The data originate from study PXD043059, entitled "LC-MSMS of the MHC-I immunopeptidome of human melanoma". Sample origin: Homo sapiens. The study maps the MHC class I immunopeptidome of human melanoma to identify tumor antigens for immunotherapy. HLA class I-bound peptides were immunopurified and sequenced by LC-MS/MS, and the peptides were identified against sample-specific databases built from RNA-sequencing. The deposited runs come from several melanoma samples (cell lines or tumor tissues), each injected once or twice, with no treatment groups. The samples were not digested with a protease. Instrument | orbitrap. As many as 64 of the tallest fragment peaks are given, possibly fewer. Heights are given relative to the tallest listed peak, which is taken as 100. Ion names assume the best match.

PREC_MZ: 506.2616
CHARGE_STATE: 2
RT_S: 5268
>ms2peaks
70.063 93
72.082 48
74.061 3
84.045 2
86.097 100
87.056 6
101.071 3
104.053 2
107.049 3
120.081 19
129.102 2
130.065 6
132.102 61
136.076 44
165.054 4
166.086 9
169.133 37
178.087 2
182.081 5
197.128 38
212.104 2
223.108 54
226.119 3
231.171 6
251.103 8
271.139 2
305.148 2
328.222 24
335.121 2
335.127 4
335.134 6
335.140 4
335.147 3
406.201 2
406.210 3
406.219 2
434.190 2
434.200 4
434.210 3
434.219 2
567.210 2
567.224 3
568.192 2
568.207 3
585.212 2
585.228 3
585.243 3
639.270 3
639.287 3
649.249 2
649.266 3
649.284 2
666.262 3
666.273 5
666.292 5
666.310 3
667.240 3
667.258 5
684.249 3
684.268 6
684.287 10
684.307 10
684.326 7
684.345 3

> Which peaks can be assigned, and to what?
132.102: y1
231.171: y2
328.222: y3
251.103: b2
585.228: b5
684.307: b6
567.224: b5-H2O
568.207: b5-NH3
666.292: b6-H2O
223.108: a2
169.133: int. VP-CO
197.128: int. VP
271.139: int. GNV
335.134: int. YGN
70.063: immonium P
72.082: immonium V
86.097: immonium L/I
87.056: immonium N
136.076: immonium Y

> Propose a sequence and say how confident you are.
SYYGNVPVI
How sure: 0.99

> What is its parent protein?
Putative pre-mRNA-splicing factor ATP-dependent RNA helicase DHX32 (DHX32, Q7L7V1), residues 227 to 235.

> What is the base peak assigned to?
The peak at m/z 86.097 belongs to immonium L/I, i.e. the immonium ion of leucine or isoleucine.

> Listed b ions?
b2, b5 and b6.

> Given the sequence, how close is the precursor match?
Calculated m/z: 506.2609; error: +1.3 ppm.